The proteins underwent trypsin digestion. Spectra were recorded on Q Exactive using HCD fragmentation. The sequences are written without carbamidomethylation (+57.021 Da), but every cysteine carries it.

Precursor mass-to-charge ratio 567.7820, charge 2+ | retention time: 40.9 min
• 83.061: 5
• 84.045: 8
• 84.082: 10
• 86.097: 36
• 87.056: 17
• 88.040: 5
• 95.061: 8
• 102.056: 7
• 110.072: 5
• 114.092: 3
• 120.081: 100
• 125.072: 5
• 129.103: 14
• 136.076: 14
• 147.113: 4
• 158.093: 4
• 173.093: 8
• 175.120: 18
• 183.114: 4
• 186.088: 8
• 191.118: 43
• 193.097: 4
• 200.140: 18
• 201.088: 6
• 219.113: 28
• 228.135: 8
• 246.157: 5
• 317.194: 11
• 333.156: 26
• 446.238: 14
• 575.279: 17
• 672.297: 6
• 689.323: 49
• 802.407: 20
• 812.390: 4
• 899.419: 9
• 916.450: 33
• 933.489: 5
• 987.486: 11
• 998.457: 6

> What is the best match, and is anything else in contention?
FANLNEQ[+0.9840]AAR (99%)

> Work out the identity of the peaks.
120.08	Imm-F
689.32	b6
191.12	a2
86.10	Imm-L/I
916.45	y8
219.11	b2
333.16	b3
802.41	y7
200.14	internal NL-CO
175.12	y1
87.06	Imm-N
575.28	y5
446.24	b4
317.19	y3
987.49	y9
899.42	y8-NH3
84.05	Imm-E-H2O
228.14	internal NL
173.09	internal Q[+0.9840]A-CO
186.09	internal AN
102.06	Imm-E
672.30	b6-NH3
201.09	internal Q[+0.9840]A
246.16	y2
158.09	y1-NH3

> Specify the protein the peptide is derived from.
Alpha-internexin (INA, Q16352, Homo sapiens), residues 291 to 300 (not unique: other genes encoding it, 1).